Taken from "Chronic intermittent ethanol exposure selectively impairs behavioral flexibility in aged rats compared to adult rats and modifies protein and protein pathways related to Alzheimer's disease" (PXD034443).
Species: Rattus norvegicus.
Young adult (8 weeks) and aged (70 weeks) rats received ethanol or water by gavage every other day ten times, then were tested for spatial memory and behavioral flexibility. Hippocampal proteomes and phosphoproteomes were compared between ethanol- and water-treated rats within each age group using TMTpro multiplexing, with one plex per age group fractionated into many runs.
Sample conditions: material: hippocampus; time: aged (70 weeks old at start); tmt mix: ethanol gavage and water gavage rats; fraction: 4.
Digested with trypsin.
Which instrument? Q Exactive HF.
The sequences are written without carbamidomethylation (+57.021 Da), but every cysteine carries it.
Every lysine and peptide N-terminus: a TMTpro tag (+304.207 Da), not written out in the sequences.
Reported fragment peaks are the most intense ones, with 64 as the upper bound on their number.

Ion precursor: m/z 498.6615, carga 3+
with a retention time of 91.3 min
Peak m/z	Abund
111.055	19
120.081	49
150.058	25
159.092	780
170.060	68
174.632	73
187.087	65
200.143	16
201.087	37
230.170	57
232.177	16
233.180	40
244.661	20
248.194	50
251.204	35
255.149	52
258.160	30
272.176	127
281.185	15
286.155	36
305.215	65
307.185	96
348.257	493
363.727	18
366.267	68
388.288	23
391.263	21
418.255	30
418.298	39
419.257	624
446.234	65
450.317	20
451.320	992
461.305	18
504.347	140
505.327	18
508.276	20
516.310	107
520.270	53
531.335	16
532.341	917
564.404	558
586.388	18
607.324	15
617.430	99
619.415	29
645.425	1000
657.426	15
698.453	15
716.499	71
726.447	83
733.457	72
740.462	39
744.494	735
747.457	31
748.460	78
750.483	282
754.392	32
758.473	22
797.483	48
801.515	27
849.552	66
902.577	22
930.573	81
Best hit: NLLVWIK (confidence 0.99)
PTMs: only the fixed ones | Mass error: +0.0 ppm | Bond coverage: 6 of 6 | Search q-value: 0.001 | Precursor neutral mass: 1492.963 Da | Stretches of unproven order: none
Matched peaks: 451.32 is y1 | 564.40 is y2 | 750.48 is y3 | 849.55 is y4 | 419.26 is b1 | 532.34 is b2 | 645.43 is b3 | 744.49 is b4 | 930.57 is b5 | 733.46 is y3-NH3 | 391.26 is a1 | 504.35 is a2 | 617.43 is a3 | 716.50 is a4 | 902.58 is a5 | 258.16 is VW-CO internal | 286.16 is VW internal | 159.09 is imm W | 305.22 is tag ion